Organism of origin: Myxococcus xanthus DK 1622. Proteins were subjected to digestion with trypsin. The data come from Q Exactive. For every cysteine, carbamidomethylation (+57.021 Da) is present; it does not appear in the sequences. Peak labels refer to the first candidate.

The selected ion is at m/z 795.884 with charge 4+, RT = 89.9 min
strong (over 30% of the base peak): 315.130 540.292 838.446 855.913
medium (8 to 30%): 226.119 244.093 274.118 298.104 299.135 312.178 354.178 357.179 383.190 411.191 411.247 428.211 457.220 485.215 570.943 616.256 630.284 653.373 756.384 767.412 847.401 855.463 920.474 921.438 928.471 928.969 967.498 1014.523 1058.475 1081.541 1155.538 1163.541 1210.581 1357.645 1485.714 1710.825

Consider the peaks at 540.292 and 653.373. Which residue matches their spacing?
Spacing 113.081 -> leucine or isoleucine (L/I), residue mass 113.084.

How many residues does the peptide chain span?
Its length is 27 residues.

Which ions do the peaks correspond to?
226.119: PQ internal, 244.093: NE internal, 274.118: SW internal, 298.104: b3-NH3, 299.135: PNS internal, 312.178: y2, 315.130: b3, 354.178: PQQ internal, 357.179: NEL internal, 411.191: b4-NH3, 411.247: y3, 428.211: b4, 485.215: PNSW internal, 540.292: y4, 570.943: y14+++, 616.256: PNSWM internal, 630.284: PQQFE internal, 653.373: y5, 756.384: b7, 767.412: y6, 838.446: y7, 847.401: y14-NH3++, 855.463: b8, 855.913: y14++, 921.438: y15++, 967.498: y8, 1081.541: y9, 1163.541: y19++, 1210.581: y10, 1357.645: y11, 1485.714: y12, 1710.825: y14

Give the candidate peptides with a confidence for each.
ANELLSQVPNSWMPQQFENEANIEVHR, 99%

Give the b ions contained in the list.
b3, b4, b7 and b8.

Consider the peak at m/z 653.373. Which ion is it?
Peak at m/z 653.373, assigned y5: the last 5 residues (IEVHR), charge 1+.

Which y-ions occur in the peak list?
y2, y3, y4, y5, y6, y7, y8, y9, y10, y11, y12, y14, y15 and y19.

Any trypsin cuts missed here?
Missed cleavages: none.